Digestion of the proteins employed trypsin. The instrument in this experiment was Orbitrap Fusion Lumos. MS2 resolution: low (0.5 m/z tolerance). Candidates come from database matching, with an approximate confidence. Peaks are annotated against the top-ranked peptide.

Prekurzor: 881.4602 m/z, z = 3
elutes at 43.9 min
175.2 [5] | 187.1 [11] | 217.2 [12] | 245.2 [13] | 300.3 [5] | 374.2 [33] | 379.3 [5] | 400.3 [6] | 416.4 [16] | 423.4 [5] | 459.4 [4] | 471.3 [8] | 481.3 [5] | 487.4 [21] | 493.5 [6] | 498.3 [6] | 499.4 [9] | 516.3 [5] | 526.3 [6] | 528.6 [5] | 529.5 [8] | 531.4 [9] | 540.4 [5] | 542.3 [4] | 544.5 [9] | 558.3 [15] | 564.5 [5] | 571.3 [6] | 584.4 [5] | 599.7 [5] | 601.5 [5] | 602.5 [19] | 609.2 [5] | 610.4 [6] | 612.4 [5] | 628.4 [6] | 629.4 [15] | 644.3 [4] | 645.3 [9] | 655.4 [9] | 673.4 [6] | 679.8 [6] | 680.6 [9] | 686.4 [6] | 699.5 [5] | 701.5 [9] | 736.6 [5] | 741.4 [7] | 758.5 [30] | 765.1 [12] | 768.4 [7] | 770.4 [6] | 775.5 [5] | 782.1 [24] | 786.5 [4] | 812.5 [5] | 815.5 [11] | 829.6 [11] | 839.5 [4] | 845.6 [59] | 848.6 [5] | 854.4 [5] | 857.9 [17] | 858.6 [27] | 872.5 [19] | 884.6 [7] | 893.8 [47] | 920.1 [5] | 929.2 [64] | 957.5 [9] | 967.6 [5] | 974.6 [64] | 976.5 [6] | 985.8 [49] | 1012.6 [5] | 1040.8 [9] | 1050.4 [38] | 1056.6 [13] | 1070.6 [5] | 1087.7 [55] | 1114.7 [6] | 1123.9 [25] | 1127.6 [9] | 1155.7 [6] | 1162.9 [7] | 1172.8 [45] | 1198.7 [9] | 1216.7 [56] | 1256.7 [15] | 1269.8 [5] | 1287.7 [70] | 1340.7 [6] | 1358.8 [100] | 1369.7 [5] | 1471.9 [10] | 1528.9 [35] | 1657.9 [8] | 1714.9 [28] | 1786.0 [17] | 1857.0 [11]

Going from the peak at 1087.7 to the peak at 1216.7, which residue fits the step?
It works out to 129.0, which fits glutamate (E) (residue mass 129.0).

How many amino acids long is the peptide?
Residues: 26.

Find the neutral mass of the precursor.
2641.359 Da = 3 × (m/z − 1.00728).

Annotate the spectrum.
- 175.2: y1
- 187.1: b2
- 300.3: b3
- 379.3: b4-H2O
- 416.4: y3
- 423.4: y8^2
- 516.3: a5
- 526.3: b5-H2O
- 531.4: y4
- 544.5: y10^2 or b5
- 584.4: y5-H2O
- 602.5: y5
- 655.4: b6-H2O
- 673.4: b6
- 701.5: y6
- 736.6: y14^2
- 741.4: y7-NH3
- 758.5: y7
- 765.1: y15^2
- 768.4: b7-H2O
- 782.1: y23^3
- 786.5: b7
- 829.6: y16^2
- 839.5: b8-H2O
- 845.6: y8
- 857.9: y17^2
- 884.6: y18-H2O^2
- 893.8: y18^2
- 920.1: y19-H2O^2
- 929.2: y19^2
- 957.5: y9-NH3 or a10
- 967.6: b10-H2O
- 974.6: y9
- 985.8: y20^2
- 1050.4: y21^2
- 1056.6: b22^2
- 1070.6: y10-NH3
- 1087.7: y10
- 1123.9: y22^2
- 1198.7: y11-H2O
- 1216.7: y11
- 1256.7: a13 or y25^2
- 1269.8: y12-H2O
- 1287.7: y12
- 1358.8: y13
- 1471.9: y14
- 1528.9: y15
- 1657.9: y16
- 1714.9: y17
- 1786.0: y18
- 1857.0: y19

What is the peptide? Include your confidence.
EGLPFELAAGEGIAAELESGVADLKR [very high]